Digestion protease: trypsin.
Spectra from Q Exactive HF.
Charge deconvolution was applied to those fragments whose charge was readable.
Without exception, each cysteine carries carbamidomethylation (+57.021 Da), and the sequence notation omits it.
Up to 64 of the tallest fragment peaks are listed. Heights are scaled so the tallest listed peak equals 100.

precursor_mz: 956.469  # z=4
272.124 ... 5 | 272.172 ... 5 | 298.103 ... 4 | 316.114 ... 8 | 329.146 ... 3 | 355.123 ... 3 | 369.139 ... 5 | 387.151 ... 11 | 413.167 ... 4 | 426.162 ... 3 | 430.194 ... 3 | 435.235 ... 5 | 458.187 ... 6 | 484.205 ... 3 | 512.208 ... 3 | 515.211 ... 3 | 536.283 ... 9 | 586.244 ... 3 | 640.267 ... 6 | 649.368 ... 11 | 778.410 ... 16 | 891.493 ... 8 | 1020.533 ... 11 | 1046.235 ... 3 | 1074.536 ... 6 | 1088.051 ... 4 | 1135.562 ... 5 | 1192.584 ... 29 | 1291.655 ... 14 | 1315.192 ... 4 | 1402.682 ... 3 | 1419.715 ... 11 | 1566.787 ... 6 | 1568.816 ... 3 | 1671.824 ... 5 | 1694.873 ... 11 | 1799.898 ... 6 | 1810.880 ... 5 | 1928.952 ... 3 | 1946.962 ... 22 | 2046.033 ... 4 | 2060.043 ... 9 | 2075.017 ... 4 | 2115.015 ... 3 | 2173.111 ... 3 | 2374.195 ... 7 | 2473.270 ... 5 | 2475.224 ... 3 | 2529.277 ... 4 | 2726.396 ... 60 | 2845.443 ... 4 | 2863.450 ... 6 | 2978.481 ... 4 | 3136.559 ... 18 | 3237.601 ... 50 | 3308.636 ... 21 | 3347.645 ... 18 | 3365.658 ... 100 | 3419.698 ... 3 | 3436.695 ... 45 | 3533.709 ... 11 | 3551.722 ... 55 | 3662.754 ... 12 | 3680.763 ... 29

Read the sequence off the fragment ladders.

Converting the precursor at m/z 956.469 (4+) to neutral mass gives 3821.847 Da.

y ladder, read from the C-terminal end, beginning with water plus a proton (19.018):
y2 272.172: +253.154 = a gap consistent with P + R
y3 435.235: +163.063 = Y
y4 536.283: +101.048 = T
y5 649.368: +113.085 = L/I
y6 778.410: +129.042 = E
y7 891.493: +113.083 = L/I
y8 1020.533: +129.040 = E
y9 1135.562: +115.029 = D
y10 1192.584: +57.022 = G
y11 1291.655: +99.071 = V
y12 1419.715: +128.060 = Q
y13 1566.787: +147.072 = F
y14 1694.873: +128.086 = K
y16 1946.962: +252.089 = a gap consistent with D + H
y17 2060.043: +113.081 = L/I
y18 2173.111: +113.068 = L/I
y20 2374.195: +201.084 = a gap consistent with N + S
y21 2473.270: +99.075 = V
y? 2726.396: +253.126 = unidentified residues
y? 2863.450: +137.054 = H
y? 2978.481: +115.031 = D
y? 3136.559: +158.078 = a gap consistent with A + S, or G + T
y? 3237.601: +101.042 = T
y? 3308.636: +71.035 = A
y? 3365.658: +57.022 = G
y? 3436.695: +71.037 = A
y? 3680.763: +244.068 = a gap consistent with D + E
Gap from the last y ion to MH+: 142.09 = a mass that would fit A + A

From the N-terminus, the b series, with one proton (1.007) as its origin:
b? 272.124: +271.117 = a gap consistent with D + R
b? 387.151: +115.027 = D
b? 458.187: +71.036 = A
b? 515.211: +57.024 = G
b? 586.244: +71.033 = A

Joining the ladders at b 272.124 and y 3680.763: 129.03 = E

These singly charged ions give only part of the sequence: <142.09>EDAGAT<158.078>DH<253.126>V<201.084>LL<252.089>KFQVGDELELTY<253.154>. Any L could be I.

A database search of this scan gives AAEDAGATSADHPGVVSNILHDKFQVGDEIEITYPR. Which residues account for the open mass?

AA accounts for the 142.09 gap (calc. 142.074).
SA accounts for the 158.078 gap (calc. 158.069).
PGV accounts for the 253.126 gap (calc. 253.143).
SN accounts for the 201.084 gap (calc. 201.075).
HD accounts for the 252.089 gap (calc. 252.086).
PR accounts for the 253.154 gap (calc. 253.154).
Peptide mass: 3821.850 Da (calculated).

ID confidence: firm, 99%
Peak identities: b3 (272.124), y2 (272.172), internal AED-18 (298.103), internal AED (316.114), b4-18 (369.139), b4 (387.151), a5 (430.194), y3 (435.235), b5 (458.187), b6 (515.211), y4 (536.283), b7 (586.244), y5 (649.368), y6 (778.410), y7 (891.493), y8 (1020.533), y9 (1135.562), y10 (1192.584), y11 (1291.655), y23^2 (1315.192), y12-17 (1402.682), y12 (1419.715), y13 (1566.787), y14 (1694.873), y16-18 (1928.952), y16 (1946.962), y17 (2060.043), y18 (2173.111), y20 (2374.195), y21 (2473.270), y24 (2726.396), y25-18 (2845.443), y25 (2863.450), y26 (2978.481), y28 (3136.559), y29 (3237.601), y30 (3308.636), y31-18 (3347.645), y31 (3365.658), y32-17 (3419.698), y32 (3436.695), b34-18 (3533.709), b34 (3551.722), y34-18 (3662.754), y34 (3680.763)